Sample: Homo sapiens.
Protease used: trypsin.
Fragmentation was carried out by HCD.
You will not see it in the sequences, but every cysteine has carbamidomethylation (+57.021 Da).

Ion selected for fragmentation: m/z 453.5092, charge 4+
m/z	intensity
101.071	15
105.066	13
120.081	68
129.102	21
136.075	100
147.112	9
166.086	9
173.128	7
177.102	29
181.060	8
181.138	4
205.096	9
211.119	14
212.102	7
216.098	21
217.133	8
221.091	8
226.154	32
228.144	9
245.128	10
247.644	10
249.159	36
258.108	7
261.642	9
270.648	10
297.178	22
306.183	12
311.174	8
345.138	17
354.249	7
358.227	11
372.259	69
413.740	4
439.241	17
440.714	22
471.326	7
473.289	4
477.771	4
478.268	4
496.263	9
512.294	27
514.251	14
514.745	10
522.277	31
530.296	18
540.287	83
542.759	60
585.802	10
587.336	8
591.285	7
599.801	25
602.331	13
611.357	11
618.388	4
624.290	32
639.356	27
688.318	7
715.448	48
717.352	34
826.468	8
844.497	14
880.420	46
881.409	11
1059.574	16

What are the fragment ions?
y1 +K (147.112); y3 +PK (372.259); y4 +V (471.326); y5 +F (618.388); y6 +P (715.448); y6++ (358.227); y7 +E (844.497); y9 +SQ (1059.574); y9++ (530.296); b2 +AR (228.144); b4 +PN (439.241); b5 +T (540.287); b5++ (270.648); b6 +V (639.356); y1-H2O (129.102); y3-H2O (354.249); y7-H2O++ (413.740); y8-H2O++ (477.771); y8-NH3++ (478.268); b2-NH3 (211.119); b5-H2O (522.277); b5-H2O++ (261.642); b6-H2O++ (311.174); a5 (512.294); a6 (611.357); internal-SQE (345.138); imm. Q (101.071); imm. F (120.081)

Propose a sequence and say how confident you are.
ARPNTVISQEPFVPKK (firm, 99%)

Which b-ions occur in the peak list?
b2, b4, b5 and b6.